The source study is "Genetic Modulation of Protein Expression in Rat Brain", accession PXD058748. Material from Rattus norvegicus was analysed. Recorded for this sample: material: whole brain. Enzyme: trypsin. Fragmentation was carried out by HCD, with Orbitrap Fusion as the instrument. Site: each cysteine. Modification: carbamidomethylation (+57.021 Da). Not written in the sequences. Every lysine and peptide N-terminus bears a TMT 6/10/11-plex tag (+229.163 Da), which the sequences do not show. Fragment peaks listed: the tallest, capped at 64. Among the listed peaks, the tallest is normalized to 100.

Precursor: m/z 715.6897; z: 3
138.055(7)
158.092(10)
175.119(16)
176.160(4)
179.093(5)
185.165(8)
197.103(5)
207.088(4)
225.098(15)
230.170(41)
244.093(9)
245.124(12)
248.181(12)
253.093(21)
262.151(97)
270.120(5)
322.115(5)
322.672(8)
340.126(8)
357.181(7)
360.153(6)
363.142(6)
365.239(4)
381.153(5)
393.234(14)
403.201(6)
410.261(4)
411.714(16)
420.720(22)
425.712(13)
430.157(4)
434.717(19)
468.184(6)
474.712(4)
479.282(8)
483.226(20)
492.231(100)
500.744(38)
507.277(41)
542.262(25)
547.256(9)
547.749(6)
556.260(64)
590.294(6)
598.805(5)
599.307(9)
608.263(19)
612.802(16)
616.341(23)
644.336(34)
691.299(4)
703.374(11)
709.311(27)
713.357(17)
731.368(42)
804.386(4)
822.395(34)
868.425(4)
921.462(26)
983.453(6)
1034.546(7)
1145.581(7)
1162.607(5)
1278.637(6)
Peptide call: YNHSHDQLVLTGSSDSR
Match probability: 99%
Calculated mass: 2144.0449 Da; Matched intensity: 82%; Bond coverage: 13 of 16; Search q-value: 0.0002; Species: Rattus norvegicus; Measured neutral mass: 2144.047 Da
Identified fragments:
492.23,b6^2
262.15,y2
556.26,b7^2
731.37,b4
507.28,b2
230.17,whole tag
644.34,b3
822.40,y8
709.31,y7
921.46,y9
616.34,a3
253.09,int HD
483.23,b6-H2O^2
434.72,b5^2
608.26,y6
713.36,b4-H2O
175.12,y1
612.80,b8^2
225.10,int HS
393.23,b1
425.71,b5-H2O^2
245.12,y2-NH3
703.37,a4
158.09,y1-NH3
547.26,b7-H2O^2
244.09,int DQ
479.28,a2
340.13,int SHD
322.67,b3^2
1034.55,y10
357.18,b4-H2O^2
1145.58,y11-NH3
547.75,b7-NH3^2
983.45,b6
468.18,int SHDQ
360.15,y3-NH3
381.15,int HDQ
1162.61,y11
197.10,int HS-CO
322.12,int SHD-H2O
365.24,a1
207.09,int HS-H2O
804.39,y8-H2O
691.30,y7-H2O
868.43,b5